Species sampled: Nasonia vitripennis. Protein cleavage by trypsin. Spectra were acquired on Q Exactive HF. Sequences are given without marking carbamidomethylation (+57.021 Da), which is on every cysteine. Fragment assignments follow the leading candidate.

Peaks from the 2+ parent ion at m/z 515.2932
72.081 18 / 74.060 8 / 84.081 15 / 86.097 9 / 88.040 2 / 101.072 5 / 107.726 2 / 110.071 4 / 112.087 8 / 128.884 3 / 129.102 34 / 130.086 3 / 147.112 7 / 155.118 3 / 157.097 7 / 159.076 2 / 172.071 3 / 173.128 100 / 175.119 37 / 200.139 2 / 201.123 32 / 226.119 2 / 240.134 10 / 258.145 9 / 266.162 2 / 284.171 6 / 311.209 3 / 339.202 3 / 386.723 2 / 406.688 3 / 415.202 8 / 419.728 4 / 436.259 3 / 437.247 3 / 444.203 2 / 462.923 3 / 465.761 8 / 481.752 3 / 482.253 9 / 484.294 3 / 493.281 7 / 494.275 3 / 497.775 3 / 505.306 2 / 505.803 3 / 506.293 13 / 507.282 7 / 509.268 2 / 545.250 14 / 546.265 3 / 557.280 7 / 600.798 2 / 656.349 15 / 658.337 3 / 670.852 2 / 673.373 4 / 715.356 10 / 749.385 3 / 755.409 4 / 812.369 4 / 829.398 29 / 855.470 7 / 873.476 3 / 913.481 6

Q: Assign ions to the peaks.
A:
- y1 +R, 175.12
- y5, 673.37
- y6²⁺ +V, 386.72
- y7 +T, 873.48
- y7²⁺, 437.25
- y8²⁺ +G, 465.76
- b2 +VG, 157.10
- b3 +T, 258.15
- b8, 855.47
- y4-NH3, 557.28
- y5-NH3, 656.35
- y6-NH3, 755.41
- y8-NH3, 913.48
- b3-H2O, 240.13
- b4-H2O, 339.20
- b8-NH3²⁺, 419.73
- a2, 129.10
- prec-H2O²⁺, 506.29
- immonium V, 72.08
- immonium T, 74.06
- immonium R-NH3, 112.09

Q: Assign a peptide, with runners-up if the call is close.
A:
  VGTVVNRER (0.98)

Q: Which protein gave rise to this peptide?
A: 40S ribosomal protein S4 (100115802, A0A7M7G1B5), residues 192 to 200.